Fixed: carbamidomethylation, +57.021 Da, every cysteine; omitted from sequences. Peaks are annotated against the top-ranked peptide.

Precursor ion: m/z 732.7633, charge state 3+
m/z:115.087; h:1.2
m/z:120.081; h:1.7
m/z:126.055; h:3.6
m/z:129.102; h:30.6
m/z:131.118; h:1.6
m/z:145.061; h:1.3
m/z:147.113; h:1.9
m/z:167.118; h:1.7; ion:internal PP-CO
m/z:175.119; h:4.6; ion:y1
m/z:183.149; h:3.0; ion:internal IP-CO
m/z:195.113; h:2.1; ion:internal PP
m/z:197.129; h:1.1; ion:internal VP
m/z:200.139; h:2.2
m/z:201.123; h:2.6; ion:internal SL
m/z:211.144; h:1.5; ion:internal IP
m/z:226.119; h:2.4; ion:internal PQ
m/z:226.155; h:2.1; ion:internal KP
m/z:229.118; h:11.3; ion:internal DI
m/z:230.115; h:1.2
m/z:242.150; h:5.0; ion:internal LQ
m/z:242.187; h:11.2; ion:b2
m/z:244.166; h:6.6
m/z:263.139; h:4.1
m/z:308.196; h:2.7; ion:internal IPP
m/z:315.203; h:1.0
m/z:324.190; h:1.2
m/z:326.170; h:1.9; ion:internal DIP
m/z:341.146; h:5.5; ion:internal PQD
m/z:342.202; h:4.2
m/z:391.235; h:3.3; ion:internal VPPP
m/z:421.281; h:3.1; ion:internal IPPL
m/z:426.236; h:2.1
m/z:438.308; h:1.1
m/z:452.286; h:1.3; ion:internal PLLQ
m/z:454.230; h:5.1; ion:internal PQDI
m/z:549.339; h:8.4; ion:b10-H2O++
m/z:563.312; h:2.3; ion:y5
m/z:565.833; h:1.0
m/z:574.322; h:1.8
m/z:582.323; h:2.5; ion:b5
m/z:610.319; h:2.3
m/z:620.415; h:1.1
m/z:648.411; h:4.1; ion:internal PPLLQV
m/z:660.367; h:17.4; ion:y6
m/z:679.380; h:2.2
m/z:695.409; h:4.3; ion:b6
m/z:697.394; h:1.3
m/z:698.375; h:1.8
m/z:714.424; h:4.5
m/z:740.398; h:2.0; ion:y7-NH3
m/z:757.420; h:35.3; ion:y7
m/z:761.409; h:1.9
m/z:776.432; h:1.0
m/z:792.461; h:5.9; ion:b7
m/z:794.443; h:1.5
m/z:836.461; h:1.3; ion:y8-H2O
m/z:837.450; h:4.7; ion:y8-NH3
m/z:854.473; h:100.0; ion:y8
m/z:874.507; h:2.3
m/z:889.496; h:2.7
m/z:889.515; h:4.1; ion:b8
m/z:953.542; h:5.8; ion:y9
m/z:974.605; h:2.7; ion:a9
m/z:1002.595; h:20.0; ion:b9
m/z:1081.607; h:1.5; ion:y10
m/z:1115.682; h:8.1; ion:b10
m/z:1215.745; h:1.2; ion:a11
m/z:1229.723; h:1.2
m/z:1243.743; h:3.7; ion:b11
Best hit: IKPQDIPPLLQVPPPSLSTR
Probability: 0.99
Close rivals: none
Modified residues: none
Calculated monoisotopic mass: 2195.2678 Da
Precursor error: +0.1 ppm
Bond coverage: 13 of 19
Stretches of unproven order: I1-K2, P3-D5, S16-T19

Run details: Species listed for the study: Spodoptera frugiperda and Trichoplusia ni. Recorded for this sample: strain: Sf21; material: cells; extract: tryptic peptides, high pH reversed-phase prefractionated; method: MaxQuant Andromeda peak list, HCD FTMS. Proteins were digested with trypsin. Note that fragments of known charge are reported as if singly charged.